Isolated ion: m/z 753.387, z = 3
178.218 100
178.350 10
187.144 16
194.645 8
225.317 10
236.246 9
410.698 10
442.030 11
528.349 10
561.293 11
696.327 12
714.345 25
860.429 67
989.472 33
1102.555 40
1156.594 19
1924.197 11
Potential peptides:
  DRDDIVK(gg)TVIEPMASEGLR - 0.90
Chemical formula: C94H160N28O34S | Calculated monoisotopic mass: 2257.1372 Da | From protein: Plasma membrane calcium-transporting ATPase 1 (ATP2B1, P20020) | Neutral mass: 2257.139 Da | Order not fixed by the main ion series: D1-V6, K7-V9, P12-A14, S15-R19
Peaks accounted for:
* 561.293 = y5+
* 860.429 = y8+
* 989.472 = y9+
* 1102.555 = y10+
* 714.345 = b6+
* 1156.594 = b9+
* 696.327 = b6-H2O+

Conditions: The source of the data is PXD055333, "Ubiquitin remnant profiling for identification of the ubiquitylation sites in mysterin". Organism: Homo sapiens. The sample: strain: HEK293T; material: cells; extract: K-ε-GG ubiquitin remnant peptide enrichment. Digestion enzyme: trypsin. How were the spectra acquired? On Orbitrap Fusion Lumos, using HCD.